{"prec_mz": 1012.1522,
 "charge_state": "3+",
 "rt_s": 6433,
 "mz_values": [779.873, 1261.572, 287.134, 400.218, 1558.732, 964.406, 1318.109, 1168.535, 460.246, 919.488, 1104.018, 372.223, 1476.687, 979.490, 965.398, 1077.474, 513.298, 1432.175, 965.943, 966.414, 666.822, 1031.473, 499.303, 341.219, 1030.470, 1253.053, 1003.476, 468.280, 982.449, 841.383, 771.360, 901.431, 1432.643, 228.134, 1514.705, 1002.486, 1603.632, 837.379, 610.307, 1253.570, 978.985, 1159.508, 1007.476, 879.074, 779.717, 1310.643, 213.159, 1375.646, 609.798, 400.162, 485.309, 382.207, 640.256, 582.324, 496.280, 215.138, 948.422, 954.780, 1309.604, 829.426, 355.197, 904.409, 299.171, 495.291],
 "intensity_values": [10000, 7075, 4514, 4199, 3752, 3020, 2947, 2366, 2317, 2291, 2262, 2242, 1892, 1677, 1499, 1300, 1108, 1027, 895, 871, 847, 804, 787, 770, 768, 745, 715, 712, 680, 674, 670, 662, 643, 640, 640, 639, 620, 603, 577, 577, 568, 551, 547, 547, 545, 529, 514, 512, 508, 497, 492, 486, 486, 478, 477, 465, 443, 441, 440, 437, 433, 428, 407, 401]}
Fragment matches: y13 2+ (779.87); y20 2+ (1261.57); b3 (287.13); b4 (400.22); y13 (1558.73); y21 2+ (1318.11); y19 2+ (1168.54); y7 2+ (460.25); y7 (919.49); y18 2+ (1104.02); a4 (372.22); b12 (1476.69); b5 (513.30); y16 2+ (965.94); y11 2+ (666.82); y4 (499.30); int. NLI (341.22); y17 2+ (1030.47); y20-NH3 2+ (1253.05); y13-NH3 2+ (771.36); y15 2+ (901.43); int. NL (228.13); y14 2+ (837.38); y19-H2O 2+ (1159.51); y10 2+ (609.80); a5 (485.31); b4-H2O (382.21); int. PENPSD (640.26); b5-NH3 (496.28); b16-H2O 2+ (948.42); y23 3+ (954.78); y21-NH3 2+ (1309.60); int. ANL (299.17); b5-H2O (495.29)
Possible peptides:
1) TANLIWEFEEKDPENPSDWYAPARR [99%]
Mods: none
Theoretical neutral mass: 3033.4257 Da
Intensity explained: 72%
Backbone bonds with an ion: 15 of 24
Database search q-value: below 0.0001
Protein match: Phytanoyl-CoA dioxygenase (BATR1942_20830, A0ABM5M4N1)
Neutral mass: 3033.435 Da
Residues the ladder does not order: T1-A2, P13-E14, P16-D18, W19-A21, P22-R25

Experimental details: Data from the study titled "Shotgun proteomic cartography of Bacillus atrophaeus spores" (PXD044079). Sample origin: Bacillus atrophaeus ATCC 9372. Experimental condition: strain: ATCC 9372; material: spores; extract: SDS-PAGE single band, trypsin digest. Peptides were generated by digestion with trypsin. The instrument in this experiment was Q Exactive HF.